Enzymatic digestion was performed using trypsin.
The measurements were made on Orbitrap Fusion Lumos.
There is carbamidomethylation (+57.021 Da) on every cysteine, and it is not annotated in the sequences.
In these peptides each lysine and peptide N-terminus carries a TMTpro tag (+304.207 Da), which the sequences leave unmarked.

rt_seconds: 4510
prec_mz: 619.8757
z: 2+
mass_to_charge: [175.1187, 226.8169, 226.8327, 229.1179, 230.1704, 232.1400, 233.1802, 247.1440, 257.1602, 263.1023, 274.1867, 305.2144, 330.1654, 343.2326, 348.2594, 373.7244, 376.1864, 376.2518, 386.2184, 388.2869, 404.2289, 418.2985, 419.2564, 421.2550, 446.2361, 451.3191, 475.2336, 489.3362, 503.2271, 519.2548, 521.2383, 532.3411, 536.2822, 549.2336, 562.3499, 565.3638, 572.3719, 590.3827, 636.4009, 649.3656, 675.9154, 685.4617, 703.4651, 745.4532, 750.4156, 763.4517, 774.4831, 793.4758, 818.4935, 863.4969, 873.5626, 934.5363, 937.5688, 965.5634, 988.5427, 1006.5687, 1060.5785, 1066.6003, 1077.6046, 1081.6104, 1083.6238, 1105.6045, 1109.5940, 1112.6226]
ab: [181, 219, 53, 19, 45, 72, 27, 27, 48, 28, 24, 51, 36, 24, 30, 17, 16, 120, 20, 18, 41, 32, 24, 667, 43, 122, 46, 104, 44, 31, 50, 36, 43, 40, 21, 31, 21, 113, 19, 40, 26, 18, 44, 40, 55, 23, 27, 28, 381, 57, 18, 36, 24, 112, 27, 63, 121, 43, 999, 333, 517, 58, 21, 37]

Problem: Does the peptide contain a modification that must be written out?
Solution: The answer is no.

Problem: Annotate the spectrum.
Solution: 175.1187 -> y1, 274.1867 -> y2, 421.2550 -> y3, 536.2822 -> y4, 649.3656 -> y5, 750.4156 -> y6, 863.4969 -> y7, 376.2518 -> b1, 489.3362 -> b2, 590.3827 -> b3, 703.4651 -> b4, 818.4935 -> b5, 965.5634 -> b6, 257.1602 -> y2-NH3, 404.2289 -> y3-NH3, 519.2548 -> y4-NH3, 572.3719 -> b3-H2O, 685.4617 -> b4-H2O, 348.2594 -> a1, 937.5688 -> a6, 330.1654 -> internal-TID, 376.1864 -> internal-IDF, 305.2144 -> whole tag

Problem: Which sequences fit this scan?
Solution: AITIDFVR, very high, 99%